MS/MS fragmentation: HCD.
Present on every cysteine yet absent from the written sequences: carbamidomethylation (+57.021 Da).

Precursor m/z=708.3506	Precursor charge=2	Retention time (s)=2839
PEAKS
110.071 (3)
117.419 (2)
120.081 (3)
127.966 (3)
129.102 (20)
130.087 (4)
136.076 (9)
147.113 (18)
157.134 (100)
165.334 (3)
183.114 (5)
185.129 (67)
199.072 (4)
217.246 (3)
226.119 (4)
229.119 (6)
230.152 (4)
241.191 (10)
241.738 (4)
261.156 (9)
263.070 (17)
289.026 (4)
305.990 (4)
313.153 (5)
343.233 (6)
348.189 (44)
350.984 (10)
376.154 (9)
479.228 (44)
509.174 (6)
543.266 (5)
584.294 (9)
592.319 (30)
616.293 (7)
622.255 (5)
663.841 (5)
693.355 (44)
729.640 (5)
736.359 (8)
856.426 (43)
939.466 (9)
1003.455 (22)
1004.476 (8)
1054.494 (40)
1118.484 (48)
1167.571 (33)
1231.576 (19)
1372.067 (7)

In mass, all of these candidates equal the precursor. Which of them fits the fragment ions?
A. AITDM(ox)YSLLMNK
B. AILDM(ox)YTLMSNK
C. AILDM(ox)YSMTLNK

B, AILDM(ox)YTLMSNK.

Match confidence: 0.99
Marked peaks: y(1)-H2O 129.10, y(1)-NH3 130.09, Imm-Y 136.08, y(1) 147.11, a(2) 157.13, b(2) 185.13, int. LD 229.12, y(2) 261.16, int. DM(ox) 263.07, y(3) 348.19, int. LDM(ox) 376.15, y(4) 479.23, y(10)-CH4SO++ 584.29, y(5) 592.32, y(10)++ 616.29, y(6) 693.36, y(7) 856.43, y(8)-CH4SO 939.47, y(8) 1003.46, y(9)-CH4SO 1054.49, y(9) 1118.48, y(10)-CH4SO 1167.57, y(10) 1231.58